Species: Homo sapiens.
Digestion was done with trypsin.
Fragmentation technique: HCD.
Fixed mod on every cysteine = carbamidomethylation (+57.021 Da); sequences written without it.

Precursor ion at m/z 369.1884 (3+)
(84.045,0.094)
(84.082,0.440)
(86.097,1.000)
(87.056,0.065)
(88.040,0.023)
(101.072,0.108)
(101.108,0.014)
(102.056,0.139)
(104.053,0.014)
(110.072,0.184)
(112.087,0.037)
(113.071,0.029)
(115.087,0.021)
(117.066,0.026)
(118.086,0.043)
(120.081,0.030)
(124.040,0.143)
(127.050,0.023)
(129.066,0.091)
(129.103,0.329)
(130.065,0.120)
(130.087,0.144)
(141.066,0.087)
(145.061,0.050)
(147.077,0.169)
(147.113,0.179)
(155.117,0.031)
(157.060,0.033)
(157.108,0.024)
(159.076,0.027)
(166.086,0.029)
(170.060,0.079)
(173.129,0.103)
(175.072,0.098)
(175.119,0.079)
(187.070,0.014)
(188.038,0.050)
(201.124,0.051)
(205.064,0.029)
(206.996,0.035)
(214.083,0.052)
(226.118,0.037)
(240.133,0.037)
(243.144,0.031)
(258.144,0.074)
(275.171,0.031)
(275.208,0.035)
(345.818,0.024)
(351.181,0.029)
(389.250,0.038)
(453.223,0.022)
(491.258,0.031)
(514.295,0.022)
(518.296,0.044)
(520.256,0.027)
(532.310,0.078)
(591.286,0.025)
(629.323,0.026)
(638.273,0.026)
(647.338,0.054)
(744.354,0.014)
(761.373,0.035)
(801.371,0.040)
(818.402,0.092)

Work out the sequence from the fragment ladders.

With a charge of 3+, the precursor at m/z 369.1884 amounts to 1104.543 Da as a neutral molecule.

Stepping through the y ions from the C-terminus, beginning from water plus a proton (19.018):
y1 147.113: +128.095 = K
y2 275.208: +128.095 = K
y3 389.250: +114.042 = N
y4 518.296: +129.046 = E
y5 647.338: +129.042 = E
y6 761.373: +114.035 = N
y7 818.402: +57.029 = G
Step from the last y ion to MH+: 287.15 = a gap that fits M + R (order open)

Together the steps give <287.15>GNEENKK, with each open stretch written as its mass.

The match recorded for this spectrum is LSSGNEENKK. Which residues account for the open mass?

287.15 = LSS (calculated 287.148)
Whole peptide: calculated 1104.541 Da, measured 1104.543.

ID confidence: very high, 99%
Explained peaks: 147.113 (y1), 275.208 (y2), 389.250 (y3), 518.296 (y4), 647.338 (y5), 761.373 (y6), 818.402 (y7), 453.223 (y8++), 201.124 (b2), 129.103 (y1-H2O), 130.087 (y1-NH3), 629.323 (y5-H2O), 744.354 (y6-NH3), 801.371 (y7-NH3), 173.129 (a2), 84.045 (Imm-E-H2O), 84.082 (Imm-K-NH3), 86.097 (Imm-L/I), 87.056 (Imm-N), 101.108 (Imm-K), 102.056 (Imm-E)